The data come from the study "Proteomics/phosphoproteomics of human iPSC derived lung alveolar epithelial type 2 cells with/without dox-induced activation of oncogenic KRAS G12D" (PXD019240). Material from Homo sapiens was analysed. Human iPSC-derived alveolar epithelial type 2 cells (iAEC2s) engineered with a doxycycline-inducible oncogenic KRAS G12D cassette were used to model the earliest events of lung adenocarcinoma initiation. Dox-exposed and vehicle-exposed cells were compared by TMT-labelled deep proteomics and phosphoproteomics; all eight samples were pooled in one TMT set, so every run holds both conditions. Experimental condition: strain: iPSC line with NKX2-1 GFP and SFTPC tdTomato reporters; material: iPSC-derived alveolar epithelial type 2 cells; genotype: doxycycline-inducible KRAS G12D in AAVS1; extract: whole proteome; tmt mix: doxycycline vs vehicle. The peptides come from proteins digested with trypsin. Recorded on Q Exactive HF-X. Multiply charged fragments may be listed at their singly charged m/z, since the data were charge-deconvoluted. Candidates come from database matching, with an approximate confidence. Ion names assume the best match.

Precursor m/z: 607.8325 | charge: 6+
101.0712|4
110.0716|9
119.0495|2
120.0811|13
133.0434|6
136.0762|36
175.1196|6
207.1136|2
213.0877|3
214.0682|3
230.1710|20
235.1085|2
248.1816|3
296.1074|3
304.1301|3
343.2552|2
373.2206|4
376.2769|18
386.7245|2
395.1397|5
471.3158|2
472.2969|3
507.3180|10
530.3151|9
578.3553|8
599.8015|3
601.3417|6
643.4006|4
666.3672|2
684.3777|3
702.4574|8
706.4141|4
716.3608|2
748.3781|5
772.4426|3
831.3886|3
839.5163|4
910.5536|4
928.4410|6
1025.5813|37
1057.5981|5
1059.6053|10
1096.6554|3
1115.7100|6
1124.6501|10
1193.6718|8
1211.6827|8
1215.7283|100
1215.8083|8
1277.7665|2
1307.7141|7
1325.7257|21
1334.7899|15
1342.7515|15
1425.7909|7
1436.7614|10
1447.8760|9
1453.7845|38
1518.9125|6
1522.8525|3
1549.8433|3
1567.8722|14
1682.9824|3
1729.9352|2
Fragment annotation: imm Q = 101.0712, imm H = 110.0716, imm C(cam) = 133.0434, imm Y = 136.0762, int YA-CO = 207.1136, tag ion = 230.1710, int YA = 235.1085, y1 = 376.2769, int YAC(cam) = 395.1397, y2 = 507.3180, int GK(tmt)D = 530.3151, y3 = 578.3553, int IGK(tmt)D = 643.4006, b2 = 702.4574, y4 = 706.4141, b3 = 839.5163, b4 = 910.5536, b5 = 1025.5813, a6 = 1096.6554, b6 = 1124.6501, b7-H2O = 1193.6718, b7 = 1211.6827, y7 = 1277.7665, b8-H2O = 1307.7141, b8 = 1325.7257, y8 = 1334.7899, a9 = 1425.7909, b9-NH3 = 1436.7614, y9 = 1447.8760, b9 = 1453.7845, y10 = 1518.9125, b10-NH3 = 1549.8433, b11 = 1729.9352
Proposed peptide: (tmt)-K(tmt)DHADVSNQLYAC(cam)YAIGK(tmt)DVQAMK(tmt) [near certain, 99%]
Elemental formula: C149[13C]16H265N37[15N]4O46S2
Explained intensity: 58%
Backbone bonds with an ion: 17 of 23
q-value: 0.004
Protein: V-type proton ATPase subunit B, brain isoform (ATP6V1B2, P21281)
Residues: 413-436
Taxon: Homo sapiens
Order not fixed by the main ion series: K1-D2, L10-Y11, A12-Y14, K18-V20